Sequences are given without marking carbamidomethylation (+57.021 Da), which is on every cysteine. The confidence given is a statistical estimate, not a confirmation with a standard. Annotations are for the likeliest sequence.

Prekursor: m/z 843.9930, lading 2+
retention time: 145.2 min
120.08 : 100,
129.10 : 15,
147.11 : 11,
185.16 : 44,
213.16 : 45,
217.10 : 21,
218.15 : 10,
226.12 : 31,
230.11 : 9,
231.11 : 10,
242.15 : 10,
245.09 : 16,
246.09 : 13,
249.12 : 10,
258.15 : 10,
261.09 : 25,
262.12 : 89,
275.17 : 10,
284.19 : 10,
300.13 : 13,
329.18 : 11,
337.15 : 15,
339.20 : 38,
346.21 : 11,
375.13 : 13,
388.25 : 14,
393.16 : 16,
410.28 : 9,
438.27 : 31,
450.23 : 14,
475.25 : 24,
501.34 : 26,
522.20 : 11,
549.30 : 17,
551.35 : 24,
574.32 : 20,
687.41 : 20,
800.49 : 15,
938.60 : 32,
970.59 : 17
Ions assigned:
- 147.11: y1
- 218.15: y2
- 346.21: y3
- 475.25: y4
- 574.32: y5
- 687.41: y6
- 800.49: y7
- 970.59: y9
- 213.16: b2
- 129.10: y1-H2O
- 329.18: y3-NH3
- 185.16: a2
- 120.08: imm. F
Candidate: VLFTQQGLLLVEQAK, probability 99%
Formula: C78H131N19O22
Precursor error: -0.1 ppm
Bonds covered: 9 of 14
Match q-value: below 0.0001
Protein match: Hydrogen peroxide-inducible genes activator (LysR-family transcriptional regulator) (oxyR, B4F1H0)
Protein positions: 55-69
Taxon: Proteus mirabilis
Stretches of unproven order: V1-L2, F3-Q6, G7-L8
Apparently also in the isolation window: FNMEVQPQLVLLQK, charge 2, m/z 843.97; its peaks: b2 262.12, y2 275.17, y3 388.25, b3 393.16, y4 501.34, b4 522.20, y8 938.60

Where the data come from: Species in the dataset: Candida albicans and Proteus mirabilis HI4320. Experimental condition: strain: HI4320; medium: KBM cell culture medium; treatment: none (unconditioned medium); time: 5 h. The proteins were cleaved with trypsin. Instrument of acquisition: Q Exactive HF.